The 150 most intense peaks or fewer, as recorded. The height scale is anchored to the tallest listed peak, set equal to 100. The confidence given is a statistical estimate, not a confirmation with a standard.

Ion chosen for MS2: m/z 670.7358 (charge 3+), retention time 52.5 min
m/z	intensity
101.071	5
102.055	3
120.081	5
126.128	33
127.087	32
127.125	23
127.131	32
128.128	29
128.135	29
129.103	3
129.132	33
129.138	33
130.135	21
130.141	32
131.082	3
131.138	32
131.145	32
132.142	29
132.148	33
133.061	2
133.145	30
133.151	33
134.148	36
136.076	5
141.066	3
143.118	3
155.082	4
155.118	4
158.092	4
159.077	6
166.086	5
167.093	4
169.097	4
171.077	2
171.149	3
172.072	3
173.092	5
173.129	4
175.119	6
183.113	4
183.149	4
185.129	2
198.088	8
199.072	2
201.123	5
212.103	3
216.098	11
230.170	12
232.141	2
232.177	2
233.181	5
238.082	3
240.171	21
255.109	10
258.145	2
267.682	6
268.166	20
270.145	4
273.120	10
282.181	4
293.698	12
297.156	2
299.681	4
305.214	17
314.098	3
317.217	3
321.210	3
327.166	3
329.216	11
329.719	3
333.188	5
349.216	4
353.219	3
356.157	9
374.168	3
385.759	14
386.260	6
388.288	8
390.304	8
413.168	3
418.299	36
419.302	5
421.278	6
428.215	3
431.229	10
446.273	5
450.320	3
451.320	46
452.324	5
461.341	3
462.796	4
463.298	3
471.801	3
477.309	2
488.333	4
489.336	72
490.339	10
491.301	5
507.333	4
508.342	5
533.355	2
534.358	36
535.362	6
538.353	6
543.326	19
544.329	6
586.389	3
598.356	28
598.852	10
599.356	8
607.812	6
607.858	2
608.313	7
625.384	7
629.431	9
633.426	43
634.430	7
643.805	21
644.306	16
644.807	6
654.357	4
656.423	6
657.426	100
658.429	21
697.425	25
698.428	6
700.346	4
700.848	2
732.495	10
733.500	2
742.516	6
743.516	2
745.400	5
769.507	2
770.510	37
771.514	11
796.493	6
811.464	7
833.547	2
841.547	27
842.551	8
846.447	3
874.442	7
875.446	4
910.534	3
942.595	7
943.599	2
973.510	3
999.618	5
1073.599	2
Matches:
1) [+304.2071]-LAPALATGNTVVM[+15.9949]K[+304.2071], probability 99%
Mods: a TMTpro tag on the N-terminus, oxidation on M13 and a TMTpro tag on K14
Calculated monoisotopic mass: 2009.1840 Da
Mass error: +0.8 ppm
Intensity explained: 72%
Residues the ladder does not order: N9-T10
Peak assignments:
| m/z | ion |
|---|---|
| 126.13 | tag reporter |
| 127.13 | tag reporter |
| 127.13 | tag reporter |
| 128.13 | tag reporter |
| 128.14 | tag reporter |
| 129.13 | tag reporter |
| 129.14 | tag reporter |
| 130.14 | tag reporter |
| 130.14 | tag reporter |
| 131.08 | int TG-28 |
| 131.14 | tag reporter |
| 131.15 | tag reporter |
| 132.14 | tag reporter |
| 132.15 | tag reporter |
| 133.15 | tag reporter |
| 133.15 | tag reporter |
| 134.15 | tag reporter |
| 141.07 | int TG-18 |
| 155.08 | int AT-18 |
| 159.08 | int TG |
| 169.10 | int AP |
| 172.07 | int GN |
| 173.09 | int AT |
| 173.13 | int TV-28 |
| 183.11 | int TV-18 |
| 185.13 | int AL |
| 198.09 | int NT-18 |
| 201.12 | int TV |
| 216.10 | int NT |
| 255.11 | int TGN-18 |
| 267.68 | y2-64^2 |
| 273.12 | int TGN |
| 282.18 | int PAL |
| 299.68 | y2^2 |
| 305.21 | cleaved tag |
| 317.22 | y3-64^2 |
| 349.22 | y3^2 |
| 353.22 | int APAL |
| 374.17 | int TGNT |
| 390.30 | a1 |
| 418.30 | b1 |
| 419.30 | b1 M+1 |
| 451.32 | y1 |
| 452.32 | y1 M+1 |
| 461.34 | a2 |
| 489.34 | b2 |
| 490.34 | b2 M+1 |
| 534.36 | y2-64 |
| 535.36 | y2-64 M+1 |
| 586.39 | b3 |
| 598.36 | y2 |
| 599.36 | y2 M+1 |
| 629.43 | a4 |
| 633.43 | y3-64 |
| 634.43 | y3-64 M+1 |
| 657.43 | b4 |
| 658.43 | b4 M+1 |
| 697.43 | y3 |
| 698.43 | y3 M+1 |
| 732.50 | y4-64 |
| 733.50 | y4-64 M+1 |
| 742.52 | a5 |
| 743.52 | a5 M+1 |
| 770.51 | b5 |
| 771.51 | b5 M+1 |
| 796.49 | y4 |
| 833.55 | y5-64 |
| 841.55 | b6 |
| 842.55 | b6 M+1 |
| 942.60 | b7 |
| 943.60 | b7 M+1 |
| 999.62 | b8 |

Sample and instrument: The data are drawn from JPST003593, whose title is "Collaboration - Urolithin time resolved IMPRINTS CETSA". Taxonomy: Homo sapiens. The peptides result from digestion with trypsin. The spectra come from Q Exactive, and fragmentation was by HCD.